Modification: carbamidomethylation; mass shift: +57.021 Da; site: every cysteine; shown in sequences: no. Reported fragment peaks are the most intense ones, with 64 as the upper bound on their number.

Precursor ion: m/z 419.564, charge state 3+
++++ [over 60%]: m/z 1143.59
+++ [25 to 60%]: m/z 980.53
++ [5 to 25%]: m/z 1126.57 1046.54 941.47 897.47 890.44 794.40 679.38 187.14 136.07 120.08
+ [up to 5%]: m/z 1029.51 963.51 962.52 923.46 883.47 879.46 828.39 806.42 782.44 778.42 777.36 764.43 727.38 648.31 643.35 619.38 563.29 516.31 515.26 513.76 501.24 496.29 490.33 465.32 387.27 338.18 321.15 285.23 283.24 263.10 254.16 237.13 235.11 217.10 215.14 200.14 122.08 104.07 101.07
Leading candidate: LPRLEFYRY (very high, 99%)
Modifications: none
Molecular formula: C61H89N15O14
Calculated mass: 1255.6713 Da
Explained intensity: 50%
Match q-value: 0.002
Protein: Equilibrative nucleoside transporter 1 (SLC29A1, Q99808)
Annotation:
120.08  F immonium
136.07  Y immonium
254.16  int PR
321.15  y2-NH3+
338.18  y2+
496.29  int PRLE
501.24  y3+
515.26  y7-NH3++
563.29  y8-H2O++
643.35  int PRLEF
648.31  y4+
777.36  y5+
806.42  int PRLEFY
890.44  y6+
1029.51  y7-NH3+
1046.54  y7+
1126.57  y8-NH3+
1143.59  y8+

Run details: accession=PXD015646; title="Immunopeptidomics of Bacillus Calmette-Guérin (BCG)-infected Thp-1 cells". Recorded for this sample: organism: Homo sapiens infected with Mycobacterium bovis BCG; strain: THP-1; material: macrophage-like cells (PMA-differentiated); treatment: infection with BCG-GFP; extract: HLA class I-bound peptides (W6/32 immunoprecipitation); fraction: pooled odd HPLC fractions. The peptides under study were measured in the absence of a protease digestion step. Analysis was carried out on Orbitrap Fusion Lumos.